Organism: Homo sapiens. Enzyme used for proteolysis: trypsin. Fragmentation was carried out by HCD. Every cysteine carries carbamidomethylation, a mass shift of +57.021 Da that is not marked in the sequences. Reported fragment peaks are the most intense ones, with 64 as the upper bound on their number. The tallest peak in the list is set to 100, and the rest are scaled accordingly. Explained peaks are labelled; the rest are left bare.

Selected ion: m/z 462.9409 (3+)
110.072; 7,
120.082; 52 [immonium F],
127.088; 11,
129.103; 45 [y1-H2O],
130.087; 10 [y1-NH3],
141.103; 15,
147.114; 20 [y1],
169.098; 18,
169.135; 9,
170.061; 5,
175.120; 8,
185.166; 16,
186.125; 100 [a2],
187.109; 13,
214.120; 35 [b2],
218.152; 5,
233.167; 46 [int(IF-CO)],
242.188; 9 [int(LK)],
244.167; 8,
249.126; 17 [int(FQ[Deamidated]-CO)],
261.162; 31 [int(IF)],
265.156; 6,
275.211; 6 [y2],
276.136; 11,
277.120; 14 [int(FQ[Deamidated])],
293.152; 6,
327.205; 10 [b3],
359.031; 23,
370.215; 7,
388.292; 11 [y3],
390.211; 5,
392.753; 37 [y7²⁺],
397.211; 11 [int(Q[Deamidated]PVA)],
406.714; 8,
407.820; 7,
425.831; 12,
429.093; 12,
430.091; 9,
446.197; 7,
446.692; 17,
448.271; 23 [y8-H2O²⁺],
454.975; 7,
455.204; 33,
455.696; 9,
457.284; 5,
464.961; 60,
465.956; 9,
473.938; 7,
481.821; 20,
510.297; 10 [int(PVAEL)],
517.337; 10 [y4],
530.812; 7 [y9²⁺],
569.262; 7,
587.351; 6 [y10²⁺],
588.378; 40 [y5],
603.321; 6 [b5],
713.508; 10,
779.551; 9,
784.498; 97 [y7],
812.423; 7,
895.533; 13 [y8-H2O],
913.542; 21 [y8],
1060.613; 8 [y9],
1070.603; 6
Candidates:
#1 NVIFQ[Deamidated]PVAELKK, probability 0.99
Chemical formula: C65H107N15O18 | Calculated monoisotopic mass: 1385.7919 Da | Mass error: +6.5 ppm | Explained intensity: 61% | Cleavages seen: 9 of 11 | Protein match: ATP-dependent 6-phosphofructokinase, platelet type (PFKP, Q01813) | Residues: 726-737 | Species: Homo sapiens | Precursor neutral mass: 1385.801 Da | Order not shown by the fragments: N1-V2, P6-V7